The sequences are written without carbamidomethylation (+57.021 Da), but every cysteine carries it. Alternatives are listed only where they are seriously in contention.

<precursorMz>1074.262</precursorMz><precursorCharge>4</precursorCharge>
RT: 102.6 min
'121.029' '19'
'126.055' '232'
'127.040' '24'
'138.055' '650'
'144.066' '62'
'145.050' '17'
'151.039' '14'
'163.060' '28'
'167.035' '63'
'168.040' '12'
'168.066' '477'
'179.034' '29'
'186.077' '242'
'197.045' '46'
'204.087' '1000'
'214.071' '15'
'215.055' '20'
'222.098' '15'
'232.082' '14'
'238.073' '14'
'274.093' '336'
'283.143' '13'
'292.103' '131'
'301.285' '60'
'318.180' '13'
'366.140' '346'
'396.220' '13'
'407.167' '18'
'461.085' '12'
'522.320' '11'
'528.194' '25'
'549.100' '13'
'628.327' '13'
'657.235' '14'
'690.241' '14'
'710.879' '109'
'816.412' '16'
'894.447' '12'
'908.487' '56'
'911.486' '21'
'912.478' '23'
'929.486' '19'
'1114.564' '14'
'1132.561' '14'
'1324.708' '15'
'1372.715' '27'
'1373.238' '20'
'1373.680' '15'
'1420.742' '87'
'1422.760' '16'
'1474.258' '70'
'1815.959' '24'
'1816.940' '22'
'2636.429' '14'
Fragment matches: 318.180 is y3 +GNK | 1420.742 is y13 | 710.879 is y13++ | 1815.959 is y17 | 908.487 is y17++ | 628.327 is b6 | 816.412 is b8 +TS | 929.486 is b9 +I | 1324.708 is b13 | 911.486 is b9-H2O | 912.478 is b9-NH3 | 138.055 is HexNAc fragment oxonium | 144.066 is HexNAc fragment oxonium | 168.066 is HexNAc-2H2O oxonium | 186.077 is HexNAc-H2O oxonium | 204.087 is HexNAc oxonium | 274.093 is NeuAc-H2O oxonium | 292.103 is NeuAc oxonium | 366.140 is HexHexNAc oxonium | 528.194 is Hex2HexNAc oxonium | 657.235 is HexHexNAcNeuAc oxonium | 1372.715 is Y0++ | 1474.258 is Y1++
ID: IADTN(+1548.54)ITSIPQGLPPSLTELHLDGNK isolated at M+1
Certainty: very likely, 90%
Chemical formula: C179H294N36O84
Matched intensity: 82%
Protein's organism: Homo sapiens
Neutral mass: 4293.019 Da (M+1 peak)

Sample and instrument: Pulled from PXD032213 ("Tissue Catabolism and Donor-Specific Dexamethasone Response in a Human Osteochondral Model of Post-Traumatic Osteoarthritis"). The sample material stems from Homo sapiens. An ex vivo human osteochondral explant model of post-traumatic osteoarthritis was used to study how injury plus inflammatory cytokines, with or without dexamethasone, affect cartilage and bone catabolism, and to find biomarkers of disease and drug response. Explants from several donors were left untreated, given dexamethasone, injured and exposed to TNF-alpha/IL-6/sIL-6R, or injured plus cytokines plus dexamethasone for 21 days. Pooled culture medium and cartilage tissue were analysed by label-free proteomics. Sample conditions: material: articular cartilage; clinical group: normal (Collins grade 0-1); treatment: no treatment; time: 21 days culture; medium: low-glucose phenol red-free DMEM. The peptides result from digestion with trypsin. How were the spectra acquired? On Q Exactive HF-X, using HCD.